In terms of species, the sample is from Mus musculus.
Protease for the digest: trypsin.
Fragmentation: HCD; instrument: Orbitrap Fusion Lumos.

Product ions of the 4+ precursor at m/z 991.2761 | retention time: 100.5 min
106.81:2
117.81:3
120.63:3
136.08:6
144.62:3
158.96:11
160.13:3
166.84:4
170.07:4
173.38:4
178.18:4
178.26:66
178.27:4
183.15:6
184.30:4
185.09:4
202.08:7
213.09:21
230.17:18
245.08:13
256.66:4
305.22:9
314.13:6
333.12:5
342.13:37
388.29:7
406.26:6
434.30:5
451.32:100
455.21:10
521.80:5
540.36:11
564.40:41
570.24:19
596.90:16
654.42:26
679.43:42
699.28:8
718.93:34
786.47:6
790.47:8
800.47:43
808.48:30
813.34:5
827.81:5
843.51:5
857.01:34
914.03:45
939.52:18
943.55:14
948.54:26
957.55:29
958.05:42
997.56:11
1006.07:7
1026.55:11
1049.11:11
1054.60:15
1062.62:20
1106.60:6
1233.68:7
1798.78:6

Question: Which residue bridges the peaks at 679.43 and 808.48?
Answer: The residue matching the gap of 129.05 is glutamate (E), residue mass 129.04.

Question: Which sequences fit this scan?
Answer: (tmtpro)-TLQK(tmtpro)LDEYLNSPLPDEIDENSMEDIK(tmtpro) 99%

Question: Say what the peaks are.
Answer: 451.32 [y1] | 914.03 [b10 2+] | 800.47 [b8 2+] | 958.05 [b11 2+ 13C] | 679.43 [y3] | 564.40 [y2] | 342.13 [int(PDE)] | 718.93 [b7 2+] | 857.01 [b9 2+] | 808.48 [y4] | 957.55 [b11 2+] | 654.42 [b6 2+] | 948.54 [b11-H2O 2+] | 213.09 [int(PD)] | 1062.62 [b13 2+] | 570.24 [int(PDEID)] | 939.52 [y5] | 596.90 [b5 2+] | 245.08 [int(DE)] | 540.36 [b4 2+] | 1026.55 [y6] | 997.56 [b12-NH3 2+] | 455.21 [int(LPDE)] | 305.22 [intact tag] | 699.28 [int(PDEIDE)] | 790.47 [y4-H2O] | 202.08 [int(NS)] | 1006.07 [b12 2+] | 136.08 [Y immonium] | 406.26 [b1] | 333.12 [int(NSM)] | 434.30 [y1-NH3] | 185.09 [int(SP)]

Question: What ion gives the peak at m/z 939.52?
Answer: You are looking at y5 at m/z 939.52, which corresponds to the last 5 residues (MEDIK), charge 1+.

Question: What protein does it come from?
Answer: Chloride intracellular channel protein 4 (Clic4, Q9QYB1), residues 147 to 172.

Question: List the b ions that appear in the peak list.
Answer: b1, b4, b5, b6, b7, b8, b9, b10, b11, b12 and b13.